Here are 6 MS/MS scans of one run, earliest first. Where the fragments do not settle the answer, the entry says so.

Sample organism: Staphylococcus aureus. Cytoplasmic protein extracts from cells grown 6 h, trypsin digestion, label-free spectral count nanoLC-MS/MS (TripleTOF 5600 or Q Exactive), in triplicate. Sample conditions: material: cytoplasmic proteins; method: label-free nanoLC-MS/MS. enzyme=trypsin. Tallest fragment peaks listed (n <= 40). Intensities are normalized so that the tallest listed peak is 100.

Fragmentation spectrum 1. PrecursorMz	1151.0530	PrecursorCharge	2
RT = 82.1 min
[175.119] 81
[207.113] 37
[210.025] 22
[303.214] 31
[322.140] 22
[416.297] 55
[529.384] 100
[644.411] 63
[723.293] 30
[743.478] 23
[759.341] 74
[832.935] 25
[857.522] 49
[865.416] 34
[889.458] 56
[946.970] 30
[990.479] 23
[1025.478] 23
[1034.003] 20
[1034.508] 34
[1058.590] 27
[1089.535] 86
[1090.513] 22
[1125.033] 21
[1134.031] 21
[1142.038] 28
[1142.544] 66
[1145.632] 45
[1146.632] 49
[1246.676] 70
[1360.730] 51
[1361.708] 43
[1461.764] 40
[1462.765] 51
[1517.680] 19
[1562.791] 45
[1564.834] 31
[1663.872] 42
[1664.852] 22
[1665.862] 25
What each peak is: 175.12 [y1+]; 207.11 [a2+]; 303.21 [y2+]; 322.14 [b3+]; 416.30 [y3+]; 529.38 [y4+]; 644.41 [y5+]; 743.48 [y6+]; 857.52 [y7+]; 889.46 [y16++]; 946.97 [y17++]; 990.48 [y18++]; 1025.48 [y19-NH3++]; 1034.00 [y19++]; 1034.51 [y19++ isotope]; 1058.59 [y9+]; 1142.04 [prec-H2O++]; 1142.54 [prec-NH3++]; 1145.63 [y10+]; 1146.63 [y10+ isotope]; 1246.68 [y11+]; 1360.73 [y12+]; 1461.76 [y13+]; 1462.77 [y13+ isotope]; 1663.87 [y15+]
Putative peptide: SFSSN[+0.9840]NTTTNTSSNNVDILKR, probability 75% or SFSSNN[+0.9840]TTTNTSSNNVDILKR, probability 15% or SFSSNNTTTN[+0.9840]TSSNNVDILKR, probability 5%
Same sequence; the site is what is uncertain.

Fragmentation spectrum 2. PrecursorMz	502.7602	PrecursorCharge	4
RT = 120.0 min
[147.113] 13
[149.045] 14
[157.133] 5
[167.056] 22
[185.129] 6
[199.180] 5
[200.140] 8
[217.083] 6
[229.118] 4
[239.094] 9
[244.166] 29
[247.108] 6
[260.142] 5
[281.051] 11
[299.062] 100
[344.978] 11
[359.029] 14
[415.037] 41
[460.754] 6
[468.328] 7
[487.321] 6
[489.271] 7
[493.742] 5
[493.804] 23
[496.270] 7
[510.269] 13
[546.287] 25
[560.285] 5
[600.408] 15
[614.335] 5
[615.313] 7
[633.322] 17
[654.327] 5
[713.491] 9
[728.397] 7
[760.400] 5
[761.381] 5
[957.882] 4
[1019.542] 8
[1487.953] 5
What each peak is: 147.11 [y1+]; 244.17 [y2+]; 260.14 [b2+]; 489.27 [y5+]; 510.27 [b10++]; 546.29 [y6+]; 560.29 [b5+]; 615.31 [y7-H2O+]; 633.32 [y7+]; 761.38 [y8+]; 1019.54 [b10+]
Putative peptide: MKN[+0.9840]GKGFIAALDQSGGSTPK, probability 90%

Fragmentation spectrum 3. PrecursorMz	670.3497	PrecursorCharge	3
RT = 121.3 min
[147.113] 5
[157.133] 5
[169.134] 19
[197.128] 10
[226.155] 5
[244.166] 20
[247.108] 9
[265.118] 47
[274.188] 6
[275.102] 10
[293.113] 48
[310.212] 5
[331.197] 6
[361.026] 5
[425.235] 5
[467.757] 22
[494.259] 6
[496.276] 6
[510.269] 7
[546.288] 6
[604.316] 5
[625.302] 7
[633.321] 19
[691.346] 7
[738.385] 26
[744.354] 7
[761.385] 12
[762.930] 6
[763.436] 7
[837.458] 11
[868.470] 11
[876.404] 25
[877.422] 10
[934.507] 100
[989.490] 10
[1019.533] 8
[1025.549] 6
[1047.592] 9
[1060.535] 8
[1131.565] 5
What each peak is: 147.11 [y1+]; 226.16 [y2-H2O+]; 244.17 [y2+]; 510.27 [b10++]; 546.29 [y6+]; 633.32 [y7+]; 744.35 [y8-NH3+]; 761.39 [y8+]; 876.40 [y9+]; 989.49 [y10+]; 1019.53 [b10+]; 1060.54 [y11+]; 1131.57 [y12+]
Putative peptide: MKN[+0.9840]GKGFIAALDQSGGSTPK picked at isotope +1, probability 85%

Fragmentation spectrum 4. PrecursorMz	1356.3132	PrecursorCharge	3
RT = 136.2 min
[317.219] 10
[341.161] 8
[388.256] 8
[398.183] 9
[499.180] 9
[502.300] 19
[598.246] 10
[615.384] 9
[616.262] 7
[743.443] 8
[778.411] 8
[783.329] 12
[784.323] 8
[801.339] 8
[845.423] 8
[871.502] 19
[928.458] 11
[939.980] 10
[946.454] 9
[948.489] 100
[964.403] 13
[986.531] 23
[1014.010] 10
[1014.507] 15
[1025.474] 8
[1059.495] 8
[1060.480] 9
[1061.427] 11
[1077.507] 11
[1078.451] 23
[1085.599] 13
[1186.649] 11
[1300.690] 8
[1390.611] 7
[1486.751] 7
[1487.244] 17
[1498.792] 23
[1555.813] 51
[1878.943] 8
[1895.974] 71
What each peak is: 317.22 [y3+]; 341.16 [internal-PGW]; 388.26 [y4+]; 398.18 [internal-PGWG]; 499.18 [b5-H2O+]; 502.30 [y5+]; 598.25 [b6-H2O+]; 615.38 [y6+]; 616.26 [b6+]; 743.44 [y7+]; 778.41 [y15++]; 783.33 [b8-H2O+]; 801.34 [b8+]; 871.50 [y8+]; 939.98 [y18-NH3++]; 948.49 [y18++]; 964.40 [b9+]; 986.53 [y9+]; 1061.43 [b10-NH3+]; 1078.45 [b10+]; 1085.60 [y10+]; 1186.65 [y11+]; 1300.69 [y12+]; 1498.79 [y14+]; 1555.81 [y15+]; 1878.94 [y18-NH3+]; 1895.97 [y18+]
Putative peptide: ESN[+0.9840]GQVNAYNPSGASGLFQTM[+15.9949]PGWGPTNTVDQQINAAVK picked at isotope +1, probability 85%

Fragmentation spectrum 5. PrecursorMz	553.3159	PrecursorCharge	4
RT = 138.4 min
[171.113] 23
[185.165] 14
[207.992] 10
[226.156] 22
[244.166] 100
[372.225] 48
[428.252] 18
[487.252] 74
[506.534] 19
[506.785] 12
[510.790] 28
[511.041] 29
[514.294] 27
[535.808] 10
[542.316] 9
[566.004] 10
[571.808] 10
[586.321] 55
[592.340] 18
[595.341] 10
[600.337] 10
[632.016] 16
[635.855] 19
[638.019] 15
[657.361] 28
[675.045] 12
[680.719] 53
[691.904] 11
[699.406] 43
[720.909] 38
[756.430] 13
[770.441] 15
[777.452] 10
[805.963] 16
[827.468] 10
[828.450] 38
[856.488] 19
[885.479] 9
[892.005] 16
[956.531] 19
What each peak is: -
Putative peptide: no reliable match

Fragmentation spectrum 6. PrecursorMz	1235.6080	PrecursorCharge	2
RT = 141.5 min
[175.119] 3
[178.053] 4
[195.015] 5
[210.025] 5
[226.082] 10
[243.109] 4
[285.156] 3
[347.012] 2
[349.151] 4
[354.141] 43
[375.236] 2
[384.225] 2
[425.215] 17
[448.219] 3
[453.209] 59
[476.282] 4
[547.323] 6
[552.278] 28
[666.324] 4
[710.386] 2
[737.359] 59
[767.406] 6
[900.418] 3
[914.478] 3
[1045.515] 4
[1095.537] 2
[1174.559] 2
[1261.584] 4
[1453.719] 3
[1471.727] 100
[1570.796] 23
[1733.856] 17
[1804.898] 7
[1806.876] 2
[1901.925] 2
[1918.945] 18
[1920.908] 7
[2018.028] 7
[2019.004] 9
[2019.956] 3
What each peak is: 175.12 [y1+]; 226.08 [b3+]; 285.16 [internal-VNA]; 349.15 [internal-NAY]; 354.14 [b4+]; 375.24 [y3+]; 384.23 [internal-VVNA]; 425.22 [a5+]; 448.22 [internal-VNAY]; 453.21 [b5+]; 476.28 [y4+]; 547.32 [y5+]; 552.28 [b6+]; 666.32 [b7+]; 710.39 [y6+]; 737.36 [b8+]; 767.41 [y7+]; 900.42 [b9+]; 914.48 [y8+]; 1045.52 [y9+]; 1174.56 [y10+]; 1261.58 [y11+]; 1453.72 [y13-H2O+]; 1471.73 [y13+]; 1570.80 [y14+]; 1733.86 [y15+]; 1804.90 [y16+]; 1901.93 [y17-NH3+]; 1918.95 [y17+]
Putative peptide: GN[-17.0265]AQVVNAYVPLSEMFGYATSLR, probability 60% or GNAQ[-17.0265]VVNAYVPLSEMFGYATSLR, probability 15%
Same sequence; the site is what is uncertain.